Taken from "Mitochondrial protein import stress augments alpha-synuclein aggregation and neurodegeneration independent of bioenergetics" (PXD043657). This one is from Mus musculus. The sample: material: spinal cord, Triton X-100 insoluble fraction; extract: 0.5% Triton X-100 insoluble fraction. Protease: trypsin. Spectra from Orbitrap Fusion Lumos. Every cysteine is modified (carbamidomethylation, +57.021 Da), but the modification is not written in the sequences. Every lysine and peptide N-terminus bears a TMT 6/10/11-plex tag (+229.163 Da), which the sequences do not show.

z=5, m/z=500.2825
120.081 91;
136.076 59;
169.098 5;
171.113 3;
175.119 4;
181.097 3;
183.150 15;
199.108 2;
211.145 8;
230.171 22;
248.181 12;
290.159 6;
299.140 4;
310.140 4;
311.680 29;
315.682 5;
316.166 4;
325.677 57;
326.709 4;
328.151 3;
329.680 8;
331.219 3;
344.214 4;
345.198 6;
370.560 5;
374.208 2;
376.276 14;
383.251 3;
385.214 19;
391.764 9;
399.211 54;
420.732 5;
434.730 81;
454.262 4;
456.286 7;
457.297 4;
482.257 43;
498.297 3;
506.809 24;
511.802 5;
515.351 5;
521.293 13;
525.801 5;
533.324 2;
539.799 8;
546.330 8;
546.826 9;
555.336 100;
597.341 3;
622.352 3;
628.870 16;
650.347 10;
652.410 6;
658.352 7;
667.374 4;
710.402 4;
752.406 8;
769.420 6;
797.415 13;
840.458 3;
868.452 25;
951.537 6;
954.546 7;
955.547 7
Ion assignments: 376.276 is y1; 391.764 is y4^2; 456.286 is y5^2; 506.809 is y6^2; 555.336 is y7^2; 370.560 is y7^3; 628.870 is y8^2; 710.402 is y9^2; 345.198 is b1; 482.257 is b2; 290.159 is b3^2; 650.347 is b4; 325.677 is b4^2; 797.415 is b5; 399.211 is b5^2; 868.452 is b6; 434.730 is b6^2; 539.799 is b8^2; 515.351 is y2-17; 652.410 is y3-17; 326.709 is y3-17^2; 383.251 is y4-17^2; 498.297 is y6-17^2; 546.330 is y7-18^2; 546.826 is y7-17^2; 951.537 is y14-17^2; 454.262 is a2; 622.352 is a4; 769.420 is a5; 840.458 is a6; 169.098 is int PA; 171.113 is int PT-28; 181.097 is int PT-18; 183.150 is int PL-28; 199.108 is int PT; 211.145 is int PL; 310.140 is int PTE-18; 316.166 is int PAF; 328.151 is int PTE; 374.208 is int PLY; 597.341 is int PAFAPL; 120.081 is F immonium; 136.076 is Y immonium; 230.171 is intact tag
Putative IDs: {"DHPAFAPLYFPTELHRK": "99%"}
PTMs: only the fixed ones; Chemical formula: C113[13C]8H179N27[15N]2O28; Theoretical neutral mass: 2496.3683 Da; Source protein: Heme oxygenase 2 (Hmox2, O70252); Precursor neutral mass: 2496.376 Da